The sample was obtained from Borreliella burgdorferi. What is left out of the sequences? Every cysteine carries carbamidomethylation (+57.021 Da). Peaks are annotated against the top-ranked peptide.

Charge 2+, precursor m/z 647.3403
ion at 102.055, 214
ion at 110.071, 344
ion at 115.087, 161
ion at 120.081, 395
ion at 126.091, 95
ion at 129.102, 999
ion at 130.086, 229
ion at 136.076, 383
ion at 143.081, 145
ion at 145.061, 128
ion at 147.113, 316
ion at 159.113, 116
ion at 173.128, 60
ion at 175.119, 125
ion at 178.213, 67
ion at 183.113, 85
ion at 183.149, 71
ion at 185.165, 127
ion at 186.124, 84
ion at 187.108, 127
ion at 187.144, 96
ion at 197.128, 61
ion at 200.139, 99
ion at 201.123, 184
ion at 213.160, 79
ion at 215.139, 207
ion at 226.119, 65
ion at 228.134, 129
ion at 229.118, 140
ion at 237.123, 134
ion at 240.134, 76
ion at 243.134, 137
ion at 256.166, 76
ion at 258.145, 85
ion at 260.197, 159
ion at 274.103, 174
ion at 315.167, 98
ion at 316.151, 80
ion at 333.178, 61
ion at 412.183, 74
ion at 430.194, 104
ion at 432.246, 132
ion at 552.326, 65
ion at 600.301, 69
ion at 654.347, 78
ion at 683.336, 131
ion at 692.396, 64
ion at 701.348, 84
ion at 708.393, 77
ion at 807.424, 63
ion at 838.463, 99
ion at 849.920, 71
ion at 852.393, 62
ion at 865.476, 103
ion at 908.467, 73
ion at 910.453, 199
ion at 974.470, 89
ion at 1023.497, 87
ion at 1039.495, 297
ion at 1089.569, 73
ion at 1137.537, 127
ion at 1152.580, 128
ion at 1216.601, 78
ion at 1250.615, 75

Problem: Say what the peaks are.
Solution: 147.11: y1+ +K, 333.18: y3+ +EG, 432.25: y4+ +V, 708.39: y6+ +YI, 910.45: y8+ +SD, 1039.50: y9+ +E, 1152.58: y10+ +I, 129.10: y1-H2O+, 130.09: y1-NH3+, 186.12: y2-H2O+, 187.11: y2-NH3+, 315.17: y3-H2O+, 316.15: y3-NH3+, 102.06: Imm-E, 136.08: Imm-Y

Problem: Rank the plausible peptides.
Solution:
#1 [Acetyl]-VIESDYIVEGK	90%